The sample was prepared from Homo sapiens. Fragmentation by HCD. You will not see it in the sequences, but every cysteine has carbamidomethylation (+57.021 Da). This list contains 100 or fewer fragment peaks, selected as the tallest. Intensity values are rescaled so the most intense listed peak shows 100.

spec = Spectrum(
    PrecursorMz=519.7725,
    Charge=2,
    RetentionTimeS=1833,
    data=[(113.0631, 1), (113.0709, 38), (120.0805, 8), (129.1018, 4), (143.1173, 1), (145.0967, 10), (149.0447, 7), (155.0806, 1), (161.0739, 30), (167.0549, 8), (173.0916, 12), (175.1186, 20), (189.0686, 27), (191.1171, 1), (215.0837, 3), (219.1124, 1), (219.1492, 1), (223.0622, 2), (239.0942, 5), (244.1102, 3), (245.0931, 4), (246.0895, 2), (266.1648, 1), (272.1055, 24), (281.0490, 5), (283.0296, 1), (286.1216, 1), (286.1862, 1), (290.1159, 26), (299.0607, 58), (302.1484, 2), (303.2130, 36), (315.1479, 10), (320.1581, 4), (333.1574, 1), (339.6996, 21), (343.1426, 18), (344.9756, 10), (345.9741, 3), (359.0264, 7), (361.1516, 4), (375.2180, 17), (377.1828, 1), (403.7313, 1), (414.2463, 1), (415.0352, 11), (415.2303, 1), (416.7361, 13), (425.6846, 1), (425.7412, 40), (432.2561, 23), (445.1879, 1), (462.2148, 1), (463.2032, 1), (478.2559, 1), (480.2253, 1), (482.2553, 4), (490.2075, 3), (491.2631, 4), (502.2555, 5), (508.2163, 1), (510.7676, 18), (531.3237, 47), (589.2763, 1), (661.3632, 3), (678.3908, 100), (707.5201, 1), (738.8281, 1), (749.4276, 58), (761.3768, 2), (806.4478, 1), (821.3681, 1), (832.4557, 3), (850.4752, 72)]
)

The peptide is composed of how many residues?
Residues: 9.

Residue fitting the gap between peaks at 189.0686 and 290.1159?
Observed 101.0473, residue mass 101.0477, matched to threonine (T).

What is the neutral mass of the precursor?
From (m/z − 1.00728) × 2 we get 1037.530 Da.

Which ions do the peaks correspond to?
678.3908	y5
850.4752	y7
749.4276	y6
531.3237	y4
425.7412	y7^2
303.2130	y2
161.0739	a2
189.0686	b2
290.1159	b3
272.1055	b3-H2O
432.2561	y3
339.6996	y5^2
175.1186	y1
510.7676	parent-H2O^2
343.1426	b4-H2O
375.2180	y6^2
416.7361	y7-H2O^2
173.0916	int TA
145.0967	int TA-CO
120.0805	imm. F
361.1516	b4
320.1581	int TAF
491.2631	y8^2
482.2553	y8-H2O^2
661.3632	y5-NH3
490.2075	b5-H2O
302.1484	int TAF-H2O
414.2463	y3-H2O
589.2763	b6-H2O
266.1648	y4^2
219.1124	int AF
480.2253	a5
155.0806	int TA-H2O
508.2163	b5
333.1574	a4
415.2303	y3-NH3
191.1171	int AF-CO
286.1862	y2-NH3

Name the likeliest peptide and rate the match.
GMTAFVEKR
Reliability: near certain

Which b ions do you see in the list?
b2, b3, b4 and b5.

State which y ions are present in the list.
y1, y2, y3, y4, y5, y6, y7 and y8.

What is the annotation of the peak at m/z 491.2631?
m/z 491.2631 represents y8^2, namely the last 8 residues (MTAFVEKR), charge 2+.